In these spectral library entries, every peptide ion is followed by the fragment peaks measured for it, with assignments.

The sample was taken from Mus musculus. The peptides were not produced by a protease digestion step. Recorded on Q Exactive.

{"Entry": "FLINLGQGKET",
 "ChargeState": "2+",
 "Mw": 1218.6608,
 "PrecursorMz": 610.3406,
 "peakList": [[101.071, 0.09, "imm. Q"], [102.055, 0.12, "y_1-H2O"], [104.053, 0.10], [110.072, 0.25], [120.067, 0.11, "y_1"], [120.081, 0.83, "imm. F"], [129.102, 0.73], [136.076, 0.17], [157.133, 0.08], [159.091, 0.12], [173.128, 0.09], [175.119, 0.07], [185.128, 0.11], [199.180, 0.10], [200.139, 0.12, "internal-IN-CO"], [201.123, 0.30], [213.087, 0.09], [217.117, 0.14], [228.134, 0.23, "internal-IN"], [231.097, 0.16, "y_2-H2O"], [233.165, 1.00, "a_2"], [261.160, 0.74, "b_2"], [341.218, 0.10, "internal-LIN"], [371.239, 0.21], [375.202, 0.10], [377.203, 0.07, "y_3"], [434.224, 0.18, "y_4"], [488.289, 0.09, "b_4"], [500.244, 0.15], [562.279, 0.07, "y_5"], [619.304, 0.34, "y_6"], [727.373, 0.13], [732.387, 0.22, "y_7"], [806.464, 0.13], [829.407, 0.10, "y_8-NH3"], [840.459, 0.14], [846.430, 0.34, "y_8"], [959.515, 0.30, "y_9"], [1319.671, 0.10], [1416.717, 0.22]]}
Confidence in the match: 99%